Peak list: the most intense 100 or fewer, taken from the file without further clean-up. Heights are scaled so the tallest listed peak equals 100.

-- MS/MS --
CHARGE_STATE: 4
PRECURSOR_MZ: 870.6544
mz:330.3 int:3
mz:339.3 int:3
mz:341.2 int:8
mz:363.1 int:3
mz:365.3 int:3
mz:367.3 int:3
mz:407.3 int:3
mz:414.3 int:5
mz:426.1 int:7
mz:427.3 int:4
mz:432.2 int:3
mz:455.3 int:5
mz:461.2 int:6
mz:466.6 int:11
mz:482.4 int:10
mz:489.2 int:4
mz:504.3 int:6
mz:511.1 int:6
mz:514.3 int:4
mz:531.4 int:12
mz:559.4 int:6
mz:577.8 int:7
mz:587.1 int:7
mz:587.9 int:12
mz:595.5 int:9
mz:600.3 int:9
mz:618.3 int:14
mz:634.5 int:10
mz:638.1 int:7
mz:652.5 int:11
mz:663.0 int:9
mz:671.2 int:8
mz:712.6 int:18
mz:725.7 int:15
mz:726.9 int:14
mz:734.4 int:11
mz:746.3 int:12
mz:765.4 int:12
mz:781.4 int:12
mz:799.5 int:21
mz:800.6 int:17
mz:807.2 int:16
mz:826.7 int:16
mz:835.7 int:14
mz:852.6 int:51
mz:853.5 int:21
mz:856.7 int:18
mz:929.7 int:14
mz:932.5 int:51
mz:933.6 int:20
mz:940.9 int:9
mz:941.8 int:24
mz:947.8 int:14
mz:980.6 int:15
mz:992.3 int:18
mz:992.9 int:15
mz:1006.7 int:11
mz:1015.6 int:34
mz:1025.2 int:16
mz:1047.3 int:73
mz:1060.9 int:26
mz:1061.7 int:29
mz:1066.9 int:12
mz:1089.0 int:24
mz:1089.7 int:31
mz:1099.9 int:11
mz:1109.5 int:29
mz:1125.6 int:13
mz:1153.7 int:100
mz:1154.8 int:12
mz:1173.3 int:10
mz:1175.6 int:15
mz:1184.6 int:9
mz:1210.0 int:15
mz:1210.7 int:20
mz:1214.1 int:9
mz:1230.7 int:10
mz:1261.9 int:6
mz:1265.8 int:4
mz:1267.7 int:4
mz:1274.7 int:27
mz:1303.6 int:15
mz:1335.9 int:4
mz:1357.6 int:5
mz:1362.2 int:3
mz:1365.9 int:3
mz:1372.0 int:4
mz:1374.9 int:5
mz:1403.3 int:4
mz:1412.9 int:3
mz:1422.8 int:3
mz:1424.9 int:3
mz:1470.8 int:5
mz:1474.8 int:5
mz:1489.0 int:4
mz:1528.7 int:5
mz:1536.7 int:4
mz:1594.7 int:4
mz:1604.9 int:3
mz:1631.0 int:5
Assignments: 341.2 y2, 504.3 y3, 618.3 y4, 746.3 y5, 1015.6 y15^2, 799.5 b12^2, 947.8 b14^2, 1489.0 b23^2, 1047.3 b24^3, 1109.5 b25^3, 1006.7 y15-18^2, 531.4 b8^2 or y7^2, 587.9 b9^2 or y8^2, 652.5 b10^2 or y9^2, 807.2 y18^3 or b19^3, 932.5 y6 or b7, 1061.7 y7 or b8, 1089.0 b17^2 or y16^2, 1153.7 y17^2 or b18^2, 1210.0 b19^2 or y18^2, 1274.7 y19^2 or b20^2, 1303.6 y9 or b10
Candidate sequences:
1. TR[Label:13C(6)15N(4)]EFEQMELEFFC[Carbamidomethyl]K[Label:13C(6)15N(2)]PGEEIEWQNYWK[Label:13C(6)15N(2)] - 99%
Theoretical neutral mass: 3478.5849 Da; Backbone bonds with an ion: 8 of 25; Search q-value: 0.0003; Protein match: Glycine--tRNA ligase (glyQS, A6QHA8); Location: 218-243; Residues the ladder does not order: T1-F11, C13-K14, P15-W21

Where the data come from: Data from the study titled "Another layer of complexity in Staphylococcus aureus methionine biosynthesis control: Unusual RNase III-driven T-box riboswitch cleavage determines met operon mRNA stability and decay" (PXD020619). Species: Staphylococcus aureus subsp. aureus str. Newman. Digestion enzyme: trypsin. Fragments were measured at unit resolution, so match them within 0.5 m/z.